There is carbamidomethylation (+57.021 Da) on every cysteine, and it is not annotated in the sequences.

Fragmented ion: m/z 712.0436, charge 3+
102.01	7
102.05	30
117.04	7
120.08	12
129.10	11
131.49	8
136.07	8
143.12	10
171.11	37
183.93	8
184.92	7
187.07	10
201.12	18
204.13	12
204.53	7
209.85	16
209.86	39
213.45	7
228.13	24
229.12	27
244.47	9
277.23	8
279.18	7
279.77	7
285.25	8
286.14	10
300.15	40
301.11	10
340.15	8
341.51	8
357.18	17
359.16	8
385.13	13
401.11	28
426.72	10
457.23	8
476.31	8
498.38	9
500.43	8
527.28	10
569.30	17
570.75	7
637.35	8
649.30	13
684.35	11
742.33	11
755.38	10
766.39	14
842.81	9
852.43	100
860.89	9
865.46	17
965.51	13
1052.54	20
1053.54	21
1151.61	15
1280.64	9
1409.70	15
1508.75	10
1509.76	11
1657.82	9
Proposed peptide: LGEVGAVVEEVSIPWHLDGK (0.99)
Formula: C97H152N24O30 | Explained intensity: 53% | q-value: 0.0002 | Order not shown by the fragments: L1-G2, V4-A6, H16-D18, G19-K20
Matched peaks:
y2 +GK	204.13
y5 +HLD	569.30
y6 +W	755.38
y7 +P	852.43
y7(2+)	426.72
y8 +I	965.51
y9 +S	1052.54
y10 +V	1151.61
y11 +E	1280.64
y12 +E	1409.70
y13 +V	1508.75
b2 +LG	171.11
b3 +E	300.15
b6 +VGA	527.28
y1-H2O	129.10
a2	143.12
internal-VGA	228.13
internal-GEV	286.14
internal-EVGA	357.18
internal-VVEE	457.23
internal-PWHLD	649.30
E immonium	102.05
y9 iso1	1053.54
y13 iso1	1509.76
Apparently also in the isolation window: EDLQGQAIANDIVELDYVK (3+, m/z 711.70): y5 637.35, b7 742.33, y6 766.39, y7 865.46

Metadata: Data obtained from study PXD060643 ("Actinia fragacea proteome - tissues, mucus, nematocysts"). The sample material stems from Actinia fragacea. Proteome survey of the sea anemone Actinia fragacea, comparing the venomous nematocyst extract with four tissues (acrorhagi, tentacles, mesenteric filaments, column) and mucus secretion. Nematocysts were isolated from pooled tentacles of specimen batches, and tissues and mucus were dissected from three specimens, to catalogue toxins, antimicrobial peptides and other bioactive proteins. Conditions of this sample: extract: SDT buffer protein extract, trypsin digest. Protein digestion was performed with trypsin. Acquired on Q Exactive HF.